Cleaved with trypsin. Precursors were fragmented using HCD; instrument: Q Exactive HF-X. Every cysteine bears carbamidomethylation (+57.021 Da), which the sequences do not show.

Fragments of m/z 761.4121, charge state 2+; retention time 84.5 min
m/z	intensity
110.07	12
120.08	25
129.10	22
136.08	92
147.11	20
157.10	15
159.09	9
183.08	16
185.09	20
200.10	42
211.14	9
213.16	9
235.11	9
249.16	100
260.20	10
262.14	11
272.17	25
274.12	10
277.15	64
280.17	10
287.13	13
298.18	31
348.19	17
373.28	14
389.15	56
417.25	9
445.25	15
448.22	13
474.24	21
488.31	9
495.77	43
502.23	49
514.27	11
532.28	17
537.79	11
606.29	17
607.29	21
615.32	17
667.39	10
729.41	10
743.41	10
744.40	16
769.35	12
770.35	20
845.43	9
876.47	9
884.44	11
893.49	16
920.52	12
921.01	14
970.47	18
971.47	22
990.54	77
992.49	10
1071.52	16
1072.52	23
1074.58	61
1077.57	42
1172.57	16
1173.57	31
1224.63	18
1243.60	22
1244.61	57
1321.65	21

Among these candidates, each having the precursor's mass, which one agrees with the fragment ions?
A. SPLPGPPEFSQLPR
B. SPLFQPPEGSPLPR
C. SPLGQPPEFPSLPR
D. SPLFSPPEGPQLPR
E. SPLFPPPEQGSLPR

Answer: D
Matched b and y ions: 5 for A, 6 for B, 4 for C, 11 for D and 6 for E.

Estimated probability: 90%
Interpreted peaks:
120.08,F immonium
157.10,a2
185.09,b2
272.17,y2
280.17,b3-H2O
298.18,b3
445.25,b4
495.77,y9++
514.27,b5-H2O
532.28,b5
667.39,y6
893.49,y8
990.54,y9
1077.57,y10
1224.63,y11
Further peaks fit a co-eluting peptide: LYATTSLYSAWDK, 2+, precursor 759.88. Ions: y1 147.11, y2 262.14, b2 277.15, b3 348.19, y3 448.22, y5 606.29, y6 769.35